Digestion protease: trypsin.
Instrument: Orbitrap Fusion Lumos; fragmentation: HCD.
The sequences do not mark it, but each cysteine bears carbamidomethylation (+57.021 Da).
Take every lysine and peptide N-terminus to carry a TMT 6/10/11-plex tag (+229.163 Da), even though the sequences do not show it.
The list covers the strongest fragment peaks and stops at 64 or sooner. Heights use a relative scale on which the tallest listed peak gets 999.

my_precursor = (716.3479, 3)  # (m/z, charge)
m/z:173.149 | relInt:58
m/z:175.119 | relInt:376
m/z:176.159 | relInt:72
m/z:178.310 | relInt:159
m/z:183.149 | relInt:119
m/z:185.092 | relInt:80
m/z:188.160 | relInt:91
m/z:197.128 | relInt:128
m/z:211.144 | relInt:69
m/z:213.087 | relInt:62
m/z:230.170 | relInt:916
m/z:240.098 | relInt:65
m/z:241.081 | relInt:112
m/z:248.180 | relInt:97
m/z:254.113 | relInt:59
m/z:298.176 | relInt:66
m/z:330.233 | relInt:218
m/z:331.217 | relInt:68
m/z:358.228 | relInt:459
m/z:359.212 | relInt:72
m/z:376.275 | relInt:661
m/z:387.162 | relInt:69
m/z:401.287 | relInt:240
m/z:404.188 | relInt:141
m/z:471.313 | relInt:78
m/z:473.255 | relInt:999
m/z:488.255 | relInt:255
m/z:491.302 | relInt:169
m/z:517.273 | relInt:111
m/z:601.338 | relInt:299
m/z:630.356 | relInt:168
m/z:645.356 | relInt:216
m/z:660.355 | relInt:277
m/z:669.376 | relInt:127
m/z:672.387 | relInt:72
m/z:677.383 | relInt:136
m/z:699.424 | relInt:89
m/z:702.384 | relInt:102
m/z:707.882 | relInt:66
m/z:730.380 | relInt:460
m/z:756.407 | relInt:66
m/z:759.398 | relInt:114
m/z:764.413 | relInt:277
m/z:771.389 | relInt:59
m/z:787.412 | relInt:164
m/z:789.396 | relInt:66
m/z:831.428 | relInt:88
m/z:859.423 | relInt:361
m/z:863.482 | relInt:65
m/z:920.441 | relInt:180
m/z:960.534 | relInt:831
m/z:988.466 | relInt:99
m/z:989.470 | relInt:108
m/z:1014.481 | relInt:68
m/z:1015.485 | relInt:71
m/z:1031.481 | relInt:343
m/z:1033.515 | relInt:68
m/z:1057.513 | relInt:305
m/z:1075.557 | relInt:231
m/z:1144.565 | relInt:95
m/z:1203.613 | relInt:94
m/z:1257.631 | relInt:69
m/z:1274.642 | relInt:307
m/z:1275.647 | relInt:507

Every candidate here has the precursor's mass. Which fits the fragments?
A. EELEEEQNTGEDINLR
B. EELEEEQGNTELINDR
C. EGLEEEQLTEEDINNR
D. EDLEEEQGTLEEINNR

EELEEEQGNTELINDR, choice B. b and y ions matched: 9 for A, 11 for B, 3 for C and 2 for D.

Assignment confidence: 99%
Fragment annotation:
intact tag	230.170
b4+	730.380
y1+	175.119
b5+	859.423
b3+	601.338
b2+	488.255
y5+	630.356
y3+	404.188
y6+	759.398
y4+	517.273
b6+ isotope	989.470
a4+	702.384
b6+	988.466
a5+	831.428
b1+	359.212
y9-NH3+ isotope	1015.485
y3-NH3+	387.162
a1+	331.217
y9-NH3+	1014.481